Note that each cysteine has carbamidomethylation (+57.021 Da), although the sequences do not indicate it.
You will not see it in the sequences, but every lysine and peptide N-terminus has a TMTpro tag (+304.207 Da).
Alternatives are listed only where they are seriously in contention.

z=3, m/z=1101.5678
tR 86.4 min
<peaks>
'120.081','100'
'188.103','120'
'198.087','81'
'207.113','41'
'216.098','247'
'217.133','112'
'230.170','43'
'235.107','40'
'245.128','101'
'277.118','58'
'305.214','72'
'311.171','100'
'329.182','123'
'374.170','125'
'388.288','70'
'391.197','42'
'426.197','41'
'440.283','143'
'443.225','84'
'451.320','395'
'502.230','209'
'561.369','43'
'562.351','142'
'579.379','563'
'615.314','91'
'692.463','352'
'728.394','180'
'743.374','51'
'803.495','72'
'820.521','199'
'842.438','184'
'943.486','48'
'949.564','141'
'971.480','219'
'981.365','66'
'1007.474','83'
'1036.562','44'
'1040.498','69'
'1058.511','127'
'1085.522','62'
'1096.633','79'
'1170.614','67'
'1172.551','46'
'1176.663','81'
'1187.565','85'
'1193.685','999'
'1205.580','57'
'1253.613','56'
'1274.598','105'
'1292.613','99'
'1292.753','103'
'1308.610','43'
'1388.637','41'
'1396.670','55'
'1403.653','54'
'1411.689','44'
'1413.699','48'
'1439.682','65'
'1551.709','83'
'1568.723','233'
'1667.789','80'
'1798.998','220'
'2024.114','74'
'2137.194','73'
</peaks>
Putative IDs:
* NTLNPYYNESFSFEVPFEQIQK (strong, 90%)
Chemical formula: C141[13C]14H226N30[15N]4O45
Protein: Synaptotagmin-1 (Syt1, P21707)
Position in protein: 333-354
Residues the ladder does not order: N1-Y7, N8-E9, S10-E14
What each peak is: {"F immonium": 120.081, "int SF-CO": 207.113, "int PF-CO": 217.133, "int SF": 235.107, "int PF": 245.128, "int FE": 277.118, "whole tag": 305.214, "int TLN-H2O": 311.171, "int TLN": 329.182, "int PFE": 374.170, "y1": 451.320, "int PFEQ": 502.230, "y2-H2O": 561.369, "y2-NH3": 562.351, "y2": 579.379, "int PFEQI": 615.314, "y3": 692.463, "int PFEQIQ": 743.374, "y4-NH3": 803.495, "y4": 820.521, "y5": 949.564, "y6": 1096.633, "b7": 1170.614, "y7-NH3": 1176.663, "y7": 1193.685, "y8": 1292.753, "b9-NH3": 1396.670, "b9": 1413.699}

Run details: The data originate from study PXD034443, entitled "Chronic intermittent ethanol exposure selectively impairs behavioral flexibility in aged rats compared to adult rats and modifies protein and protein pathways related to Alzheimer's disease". Derived from Rattus norvegicus. The sample: material: hippocampus; time: aged (70 weeks old at start); tmt mix: ethanol gavage and water gavage rats; fraction: 17. For digestion, trypsin was used. What were the spectra measured on? Q Exactive HF.